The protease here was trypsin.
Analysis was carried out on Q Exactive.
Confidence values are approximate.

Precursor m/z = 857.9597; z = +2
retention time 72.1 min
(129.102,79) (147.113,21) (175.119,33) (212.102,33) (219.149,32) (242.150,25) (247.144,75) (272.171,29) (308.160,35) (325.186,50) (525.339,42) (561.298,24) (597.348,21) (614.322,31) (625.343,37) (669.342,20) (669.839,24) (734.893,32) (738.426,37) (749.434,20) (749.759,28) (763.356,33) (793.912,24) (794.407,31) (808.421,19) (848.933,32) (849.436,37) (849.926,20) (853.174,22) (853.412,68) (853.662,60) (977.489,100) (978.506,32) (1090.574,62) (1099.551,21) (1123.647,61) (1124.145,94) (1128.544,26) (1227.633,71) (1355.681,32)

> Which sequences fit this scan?
VFIQHITLSDEERK
Estimated probability: 99%

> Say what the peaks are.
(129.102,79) [y1-18] (147.113,21) [y1] (175.119,33) [n/a] (212.102,33) [n/a] (219.149,32) [a2] (242.150,25) [int. IQ] (247.144,75) [b2] (272.171,29) [n/a] (308.160,35) [n/a] (325.186,50) [n/a] (525.339,42) [n/a] (561.298,24) [y4] (597.348,21) [a5] (614.322,31) [y10(2+)] (625.343,37) [b5] (669.342,20) [y11-18(2+)] (669.839,24) [y11-17(2+)] (734.893,32) [y12(2+)] (738.426,37) [b6] (749.434,20) [n/a] (749.759,28) [n/a] (763.356,33) [y6] (793.912,24) [n/a] (794.407,31) [n/a] (808.421,19) [y13(2+)] (848.933,32) [n/a] (849.436,37) [parent-17(2+)] (849.926,20) [n/a] (853.174,22) [n/a] (853.412,68) [n/a] (853.662,60) [n/a] (977.489,100) [y8] (978.506,32) [n/a] (1090.574,62) [y9] (1099.551,21) [n/a] (1123.647,61) [n/a] (1124.145,94) [n/a] (1128.544,26) [n/a] (1227.633,71) [y10] (1355.681,32) [y11]

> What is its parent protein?
Helicase-like transcription factor (HLTF, Q14527, Homo sapiens), residues 663 to 676.

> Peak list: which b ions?
b2, b5 and b6.

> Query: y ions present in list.
y1, y4, y6, y8, y9, y10, y11, y12 and y13.

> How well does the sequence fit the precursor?
Theoretical m/z = 857.9598, thus error = -0.1 ppm.